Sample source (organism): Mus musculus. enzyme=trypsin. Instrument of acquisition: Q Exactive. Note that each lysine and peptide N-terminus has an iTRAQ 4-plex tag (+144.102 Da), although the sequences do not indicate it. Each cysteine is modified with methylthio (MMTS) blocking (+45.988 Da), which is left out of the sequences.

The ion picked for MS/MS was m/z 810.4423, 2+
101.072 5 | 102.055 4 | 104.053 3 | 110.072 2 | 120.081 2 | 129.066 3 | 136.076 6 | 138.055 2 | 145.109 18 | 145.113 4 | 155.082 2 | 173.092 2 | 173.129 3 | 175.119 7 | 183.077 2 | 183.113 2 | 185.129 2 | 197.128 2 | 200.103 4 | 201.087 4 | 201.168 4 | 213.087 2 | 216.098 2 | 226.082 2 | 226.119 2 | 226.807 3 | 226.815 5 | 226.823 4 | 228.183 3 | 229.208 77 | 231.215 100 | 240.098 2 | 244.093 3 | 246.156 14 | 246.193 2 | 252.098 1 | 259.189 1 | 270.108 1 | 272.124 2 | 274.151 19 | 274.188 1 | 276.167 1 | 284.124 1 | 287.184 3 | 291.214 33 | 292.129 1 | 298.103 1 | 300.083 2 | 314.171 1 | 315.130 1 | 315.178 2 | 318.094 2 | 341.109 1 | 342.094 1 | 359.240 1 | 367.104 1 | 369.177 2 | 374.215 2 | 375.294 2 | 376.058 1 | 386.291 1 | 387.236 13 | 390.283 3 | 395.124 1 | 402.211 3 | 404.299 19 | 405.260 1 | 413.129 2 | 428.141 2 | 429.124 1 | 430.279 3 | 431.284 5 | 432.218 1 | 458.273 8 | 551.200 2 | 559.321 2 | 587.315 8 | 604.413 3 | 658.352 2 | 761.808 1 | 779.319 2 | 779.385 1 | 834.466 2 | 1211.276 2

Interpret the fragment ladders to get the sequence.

For the precursor at m/z 810.4423 in charge state 2+, the neutral mass is 1618.870 Da.

Here is the y series, read from the C-terminus and starting from water plus a proton (19.018):
y1 291.214: +272.196 = K(+144.10)
y2 404.299: +113.085 = L/I
y4 604.413: +200.114 = a gap consistent with L/I + S, or T + V
y6 834.466: +230.053 = possibly D + D
From the final y ion to the full peptide (MH+): 785.41 = a stretch that the mass alone does not identify

Start at 1.007 (a proton) and follow the b series from the N-terminus:
b1 274.151: +273.144 = E with the terminal +144.10
b2 387.236: +113.085 = L/I
b3 458.273: +71.037 = A
b4 587.315: +129.042 = E
b5 658.352: +71.037 = A

From b 658.352, y 834.466 and the neutral mass: 128.07 = Q

Result: ELAEAQ[230.053][200.114]LK, incomplete where a mass is shown. Mass does not tell L from I, so L stands for either.

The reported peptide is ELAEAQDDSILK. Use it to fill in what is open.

- DD: calculated 230.054, observed 230.053
- SI: calculated 200.116, observed 200.114
Its calculated mass is 1618.866 Da, and the precursor gives 1618.870.

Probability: 99%
Peak annotations: immonium Q 101.072, immonium E 102.055, tag ion 145.109, a1 246.156, int(AEA) 272.124, b1 274.151, y1-NH3 274.188, y1 291.214, int(DDS-H2O) 300.083, int(LAE) 314.171, int(AQD) 315.130, int(DDS) 318.094, a2 359.240, y2-H2O 386.291, b2 387.236, y2 404.299, a3 430.279, b3 458.273, a4 559.321, b4 587.315, y4 604.413, b5 658.352, y6 834.466